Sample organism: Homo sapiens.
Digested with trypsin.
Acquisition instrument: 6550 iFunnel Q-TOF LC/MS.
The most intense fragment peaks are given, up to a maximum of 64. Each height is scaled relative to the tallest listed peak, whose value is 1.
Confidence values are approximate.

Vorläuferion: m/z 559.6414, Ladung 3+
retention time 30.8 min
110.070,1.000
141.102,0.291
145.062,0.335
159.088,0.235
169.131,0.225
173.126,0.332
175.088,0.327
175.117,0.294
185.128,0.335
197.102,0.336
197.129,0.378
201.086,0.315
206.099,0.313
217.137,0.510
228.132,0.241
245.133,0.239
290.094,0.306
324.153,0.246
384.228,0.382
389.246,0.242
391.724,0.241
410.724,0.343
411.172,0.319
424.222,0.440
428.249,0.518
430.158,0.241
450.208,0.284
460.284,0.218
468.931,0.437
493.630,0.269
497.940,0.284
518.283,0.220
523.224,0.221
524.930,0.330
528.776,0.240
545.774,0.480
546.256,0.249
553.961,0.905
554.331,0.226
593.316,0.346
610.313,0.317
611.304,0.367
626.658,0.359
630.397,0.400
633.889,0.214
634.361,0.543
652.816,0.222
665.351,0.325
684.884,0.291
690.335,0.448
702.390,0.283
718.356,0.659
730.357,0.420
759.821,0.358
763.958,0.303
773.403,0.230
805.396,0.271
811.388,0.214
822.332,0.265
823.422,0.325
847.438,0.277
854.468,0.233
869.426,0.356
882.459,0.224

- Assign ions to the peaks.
  imm. H = 110.070, p-NH3+++ = 553.961, y6 = 630.397, y7++ = 384.228, b6 = 823.422, b3 = 411.172, y1 = 175.117, y12++ = 702.390, b6-H2O = 805.396, y3 = 389.246, imm. W = 159.088, y8 = 854.468, y4 = 460.284

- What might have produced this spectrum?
  WSHWILSHAVALTR (prob. 0.99)

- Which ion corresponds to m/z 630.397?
  The annotation at m/z 630.397 is y6, which stands for the last 6 residues (AVALTR), charge 1+.

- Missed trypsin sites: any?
  None were missed.